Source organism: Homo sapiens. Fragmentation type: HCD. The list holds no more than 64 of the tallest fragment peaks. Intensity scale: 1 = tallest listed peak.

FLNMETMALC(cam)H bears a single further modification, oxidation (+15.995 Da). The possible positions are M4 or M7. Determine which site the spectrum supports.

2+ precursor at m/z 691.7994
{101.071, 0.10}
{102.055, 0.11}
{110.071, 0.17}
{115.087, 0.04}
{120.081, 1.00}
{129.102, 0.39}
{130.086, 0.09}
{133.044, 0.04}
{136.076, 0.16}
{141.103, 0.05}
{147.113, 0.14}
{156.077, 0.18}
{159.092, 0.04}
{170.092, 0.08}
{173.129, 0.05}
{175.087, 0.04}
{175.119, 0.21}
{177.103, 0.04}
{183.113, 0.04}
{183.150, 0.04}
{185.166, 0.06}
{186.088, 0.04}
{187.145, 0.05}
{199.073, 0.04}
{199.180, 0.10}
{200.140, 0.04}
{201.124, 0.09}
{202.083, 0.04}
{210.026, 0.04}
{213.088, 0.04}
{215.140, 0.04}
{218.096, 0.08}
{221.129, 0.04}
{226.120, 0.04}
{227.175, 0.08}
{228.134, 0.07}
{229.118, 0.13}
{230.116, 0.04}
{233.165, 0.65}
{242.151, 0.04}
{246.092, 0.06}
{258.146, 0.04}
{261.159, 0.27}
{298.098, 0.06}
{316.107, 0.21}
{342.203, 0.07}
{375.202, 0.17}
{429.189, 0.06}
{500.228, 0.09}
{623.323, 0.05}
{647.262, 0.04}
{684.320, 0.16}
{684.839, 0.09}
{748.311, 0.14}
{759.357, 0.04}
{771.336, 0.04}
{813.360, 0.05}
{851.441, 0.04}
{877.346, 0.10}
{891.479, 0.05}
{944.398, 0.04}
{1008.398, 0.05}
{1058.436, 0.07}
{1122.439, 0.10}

FLNMETM(ox)ALC(cam)H, with M7 as the site. Ion(s) y5 at 647.262, y6 at 748.311 and y7 at 877.346: match for M7, no match for M4.

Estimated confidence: 99%
Labelled peaks: 102.06 -> immonium E | 110.07 -> immonium H | 120.08 -> immonium F | 133.04 -> immonium C(cam) | 156.08 -> y1 | 200.14 -> internal LN-28 | 218.10 -> internal NM-28 | 228.13 -> internal LN | 233.17 -> a2 | 246.09 -> internal NM | 261.16 -> b2 | 298.10 -> y2-18 | 316.11 -> y2 | 375.20 -> b3 | 429.19 -> y3 | 500.23 -> y4 | 647.26 -> y5 | 748.31 -> y6 | 813.36 -> y7-64 | 877.35 -> y7 | 944.40 -> y8-64 | 1008.40 -> y8 | 1058.44 -> y9-64 | 1122.44 -> y9